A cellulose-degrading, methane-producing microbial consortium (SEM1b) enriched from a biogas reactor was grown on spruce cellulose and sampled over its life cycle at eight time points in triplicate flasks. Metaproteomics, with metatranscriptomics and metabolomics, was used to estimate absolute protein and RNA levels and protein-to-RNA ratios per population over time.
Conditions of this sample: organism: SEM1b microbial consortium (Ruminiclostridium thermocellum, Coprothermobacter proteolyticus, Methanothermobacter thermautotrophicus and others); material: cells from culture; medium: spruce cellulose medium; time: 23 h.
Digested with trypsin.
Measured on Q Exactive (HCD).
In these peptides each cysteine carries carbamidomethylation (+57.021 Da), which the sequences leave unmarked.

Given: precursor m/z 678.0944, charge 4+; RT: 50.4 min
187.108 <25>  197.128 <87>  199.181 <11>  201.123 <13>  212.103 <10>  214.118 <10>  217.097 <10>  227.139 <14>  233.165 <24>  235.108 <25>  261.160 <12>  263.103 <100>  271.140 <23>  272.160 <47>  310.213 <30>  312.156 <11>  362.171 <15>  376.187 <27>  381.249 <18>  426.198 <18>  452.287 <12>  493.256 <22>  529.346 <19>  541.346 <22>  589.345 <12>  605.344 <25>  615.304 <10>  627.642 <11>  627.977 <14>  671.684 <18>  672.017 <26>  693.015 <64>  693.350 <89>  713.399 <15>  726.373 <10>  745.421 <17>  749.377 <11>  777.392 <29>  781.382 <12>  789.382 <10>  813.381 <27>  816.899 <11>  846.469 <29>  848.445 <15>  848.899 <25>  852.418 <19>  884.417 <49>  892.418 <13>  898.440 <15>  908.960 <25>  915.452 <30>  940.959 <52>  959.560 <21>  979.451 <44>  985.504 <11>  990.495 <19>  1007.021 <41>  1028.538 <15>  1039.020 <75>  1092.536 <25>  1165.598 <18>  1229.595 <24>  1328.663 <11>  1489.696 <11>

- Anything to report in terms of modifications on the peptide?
  Yes, the peptide carries oxidation on M21.

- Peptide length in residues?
  A total of 25 residues.

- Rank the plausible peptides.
  TGIFDVPVIAAHCVHLSDGDM[Oxidation]GIIR - firm, 99%

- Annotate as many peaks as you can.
  272.160 b3 | 310.213 int. PVI | 312.156 int. DVP | 362.171 int. FDV | 376.187 int. IFD | 381.249 int. PVIA | 452.287 int. PVIAA | 541.346 y5-CH4SO | 589.345 int. PVIAAH | 605.344 y5 | 615.304 y11(2+) | 627.642 y17(3+) | 627.977 y17(3+) M+1 | 693.015 y19(3+) | 693.350 y19(3+) M+1 | 713.399 y7-CH4SO | 777.392 y7 | 781.382 y14-CH4SO(2+) | 813.381 y14(2+) | 816.899 y15-CH4SO(2+) | 848.899 y15(2+) | 852.418 y16-CH4SO(2+) | 884.417 y16(2+) | 892.418 y8 | 908.960 y17-CH4SO(2+) | 915.452 y9-CH4SO | 940.959 y17(2+) | 979.451 y9 | 990.495 y18(2+) | 1007.021 y19-CH4SO(2+) | 1028.538 y10-CH4SO | 1039.020 y19(2+) | 1092.536 y10 | 1165.598 y11-CH4SO | 1229.595 y11 | 1328.663 y12

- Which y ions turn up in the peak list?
  y5, y7, y8, y9, y10, y11, y12, y14, y15, y16, y17, y18 and y19.